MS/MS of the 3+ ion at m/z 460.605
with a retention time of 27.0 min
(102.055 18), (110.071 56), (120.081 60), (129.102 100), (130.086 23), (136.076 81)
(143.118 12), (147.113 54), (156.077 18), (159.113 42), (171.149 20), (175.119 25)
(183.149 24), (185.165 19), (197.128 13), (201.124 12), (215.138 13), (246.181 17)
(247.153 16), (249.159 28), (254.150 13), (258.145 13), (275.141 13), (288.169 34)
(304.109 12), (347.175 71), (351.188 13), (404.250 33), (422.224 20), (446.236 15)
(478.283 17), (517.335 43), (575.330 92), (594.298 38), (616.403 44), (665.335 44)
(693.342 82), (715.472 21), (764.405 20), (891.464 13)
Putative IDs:
1. LSHANAAVVLSAVK (very strong)
Matched intensity: 43%
Cleavages seen: 9 of 13
Measured neutral mass: 1378.793 Da
Order taken from the database: L1-S2, H3-A6
Fragment annotation:
m/z 129.102: y1-H2O
m/z 110.071: imm. H
m/z 147.113: y1
m/z 616.403: y6
m/z 665.335: b7
m/z 517.335: y5
m/z 159.113: y3 2+
m/z 594.298: b6
m/z 404.250: y4
m/z 130.086: y1-NH3
m/z 715.472: y7
m/z 764.405: b8
m/z 246.181: y2
m/z 258.145: internal SAV
m/z 201.124: b2

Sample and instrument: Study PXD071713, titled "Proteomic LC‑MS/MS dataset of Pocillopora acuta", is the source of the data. Origin (species): Pocillopora acuta. Conditions of this sample: material: whole larvae (pool of 10); time: stage 4 settler. Protease for the digest: trypsin. The measurements used Q Exactive HF as the mass spectrometer and HCD for fragmentation.